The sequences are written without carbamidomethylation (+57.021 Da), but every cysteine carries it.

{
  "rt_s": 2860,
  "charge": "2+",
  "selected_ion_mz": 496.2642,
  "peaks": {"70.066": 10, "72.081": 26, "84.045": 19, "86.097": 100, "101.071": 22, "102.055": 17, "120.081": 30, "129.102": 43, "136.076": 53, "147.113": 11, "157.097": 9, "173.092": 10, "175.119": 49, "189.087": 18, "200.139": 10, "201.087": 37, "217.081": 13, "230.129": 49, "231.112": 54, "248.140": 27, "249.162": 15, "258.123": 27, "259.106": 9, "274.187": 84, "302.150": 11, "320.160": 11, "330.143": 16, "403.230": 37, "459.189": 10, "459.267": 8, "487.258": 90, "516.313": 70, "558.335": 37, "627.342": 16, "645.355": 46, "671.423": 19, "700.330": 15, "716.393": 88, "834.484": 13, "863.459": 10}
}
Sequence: QFAELEVR
Confidence: high
Other contenders: none found
Molecular formula: C44H70N12O14
Calculated mass: 990.5134 Da
Bond coverage: 7 of 7
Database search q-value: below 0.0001
Protein: Uncharacterized protein (100115743, A0A7M7LIW5)
Protein's organism: Nasonia vitripennis
Labelled peaks:
175.119 → y1+ +R
274.187 → y2+ +V
403.230 → y3+ +E
516.313 → y4+ +L
645.355 → y5+ +E
716.393 → y6+ +A
863.459 → y7+ +F
627.342 → y5-H2O+
258.123 → b2-H2O+
259.106 → b2-NH3+
330.143 → b3-NH3+
459.189 → b4-NH3+
700.330 → b6-H2O+
101.071 → a1+
248.140 → a2+
487.258 → precursor-H2O++
173.092 → internal AE-CO
201.087 → internal AE
72.081 → immonium V
84.045 → immonium E-H2O
86.097 → immonium L/I
102.055 → immonium E
120.081 → immonium F
Likely interfering peptide: GVYIVNVAR, 2+, precursor 495.79. Ions: b2+ 157.097, b3+ 320.160, y4+ 459.267, y5+ 558.335, y6+ 671.423, y7+ 834.484

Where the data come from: The sample comes from Nasonia vitripennis. Enzymatic digestion was performed using trypsin. Spectrometer: Q Exactive HF.